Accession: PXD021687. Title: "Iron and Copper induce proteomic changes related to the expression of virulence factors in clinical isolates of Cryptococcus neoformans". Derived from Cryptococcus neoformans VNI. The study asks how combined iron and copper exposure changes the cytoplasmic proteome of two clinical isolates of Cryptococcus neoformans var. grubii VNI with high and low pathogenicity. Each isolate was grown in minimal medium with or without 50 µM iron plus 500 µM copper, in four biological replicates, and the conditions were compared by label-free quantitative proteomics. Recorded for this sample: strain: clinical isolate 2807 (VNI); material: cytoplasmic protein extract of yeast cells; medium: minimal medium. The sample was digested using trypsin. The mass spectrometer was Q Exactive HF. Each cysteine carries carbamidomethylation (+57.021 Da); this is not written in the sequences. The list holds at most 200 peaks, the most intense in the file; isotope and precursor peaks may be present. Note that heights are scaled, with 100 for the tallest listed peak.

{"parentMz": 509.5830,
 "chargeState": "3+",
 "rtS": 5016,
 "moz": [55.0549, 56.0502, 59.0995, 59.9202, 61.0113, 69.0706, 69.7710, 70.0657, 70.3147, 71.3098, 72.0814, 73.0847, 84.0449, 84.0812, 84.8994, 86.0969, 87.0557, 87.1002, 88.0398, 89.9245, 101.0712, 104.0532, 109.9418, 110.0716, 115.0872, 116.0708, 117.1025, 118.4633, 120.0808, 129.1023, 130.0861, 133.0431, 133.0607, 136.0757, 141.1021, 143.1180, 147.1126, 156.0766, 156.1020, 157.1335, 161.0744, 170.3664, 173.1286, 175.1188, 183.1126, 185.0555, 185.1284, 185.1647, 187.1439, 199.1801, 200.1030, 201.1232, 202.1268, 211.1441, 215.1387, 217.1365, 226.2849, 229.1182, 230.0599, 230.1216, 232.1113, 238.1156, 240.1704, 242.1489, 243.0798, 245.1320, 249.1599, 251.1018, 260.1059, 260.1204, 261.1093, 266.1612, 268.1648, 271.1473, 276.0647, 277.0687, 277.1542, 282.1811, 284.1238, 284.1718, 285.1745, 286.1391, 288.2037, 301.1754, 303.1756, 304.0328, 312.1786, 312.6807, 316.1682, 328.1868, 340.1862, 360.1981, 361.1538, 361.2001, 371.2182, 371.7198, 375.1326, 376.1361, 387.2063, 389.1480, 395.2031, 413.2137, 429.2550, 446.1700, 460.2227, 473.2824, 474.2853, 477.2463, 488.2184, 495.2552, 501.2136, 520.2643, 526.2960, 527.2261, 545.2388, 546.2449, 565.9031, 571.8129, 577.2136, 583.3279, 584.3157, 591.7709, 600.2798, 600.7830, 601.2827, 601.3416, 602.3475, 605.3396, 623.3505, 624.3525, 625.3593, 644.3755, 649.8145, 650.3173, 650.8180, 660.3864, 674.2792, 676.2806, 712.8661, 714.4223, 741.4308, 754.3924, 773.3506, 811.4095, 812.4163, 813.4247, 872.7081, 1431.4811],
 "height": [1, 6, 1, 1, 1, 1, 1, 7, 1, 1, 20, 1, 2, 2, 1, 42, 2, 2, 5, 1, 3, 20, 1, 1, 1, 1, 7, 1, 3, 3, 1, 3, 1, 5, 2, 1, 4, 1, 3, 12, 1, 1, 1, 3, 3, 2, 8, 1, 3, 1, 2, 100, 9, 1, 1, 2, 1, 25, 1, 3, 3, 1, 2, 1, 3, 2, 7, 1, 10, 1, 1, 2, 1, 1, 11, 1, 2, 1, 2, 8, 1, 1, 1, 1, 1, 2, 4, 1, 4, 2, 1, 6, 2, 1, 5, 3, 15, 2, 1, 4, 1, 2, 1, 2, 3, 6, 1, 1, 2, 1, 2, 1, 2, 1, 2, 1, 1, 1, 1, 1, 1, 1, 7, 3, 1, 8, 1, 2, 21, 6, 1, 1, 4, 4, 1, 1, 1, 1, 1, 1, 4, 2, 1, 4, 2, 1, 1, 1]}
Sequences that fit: {"DIVCDIGMPLEHK": "99%"}
Elemental formula: C65H107N17O21S2 | Calculated mass: 1525.7269 Da | Mass error: +0.2 ppm | Share of listed intensity explained: 70% | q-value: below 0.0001 | Protein: Glutamine-dependent NAD(+) synthetase (CNAG_01912, J9VV24) | Species: Cryptococcus neoformans | Order not fixed by the main ion series: D1-I2, D5-I6
Peak identities: 201.1232 [a2], 86.0969 [L/I immonium], 229.1182 [b2], 623.3505 [y5], 72.0814 [V immonium], 104.0532 [M immonium], 375.1326 [internal-VCD], 276.0647 [internal-CD], 260.1059 [internal-VC], 202.1268 [a2 13C], 284.1718 [y2], 70.0657 [P immonium], 600.2798 [y10^2], 624.3525 [y5 13C], 88.0398 [a1], 147.1126 [y1], 649.8145 [y11^2], 811.4095 [y7], 650.3173 [y11^2 13C], 312.1786 [y5^2], 389.1480 [internal-CDI], 232.1113 [internal-VC-CO], 129.1023 [y1-H2O], 133.0431 [C(cam) immonium], 600.7830 [y10^2 13C], 230.1216 [b2 13C], 460.2227 [a4], 413.2137 [y3], 266.1612 [y2-H2O], 328.1868 [b3], 376.1361 [internal-VCD 13C], 812.4163 [y7 13C], 446.1700 [internal-CDIG], 87.1002 [L/I immonium 13C], 84.0449 [E-H2O immonium], 84.0812 [K-NH3 immonium], 754.3924 [y6], 488.2184 [b4], 526.2960 [y4], 605.3396 [y5-H2O], 477.2463 [internal-PLEH], 110.0716 [H immonium], 601.2827 [y10^2 13C2], 130.0861 [y1-NH3], 303.1756 [y5-H2O^2], 395.2031 [y3-H2O], 650.8180 [y11^2 13C2], 591.7709 [y10-NH3^2], 312.6807 [y5^2 13C], 277.0687 [internal-CD 13C], 813.4247 [y7 13C2], 285.1745 [y2 13C], 286.1391 [internal-DIG], 261.1093 [internal-VC 13C], 773.3506 [b7], 73.0847 [V immonium 13C], 520.2643 [y9^2], 340.1862 [internal-PLE], 211.1441 [internal-PL], 625.3593 [y5 13C2]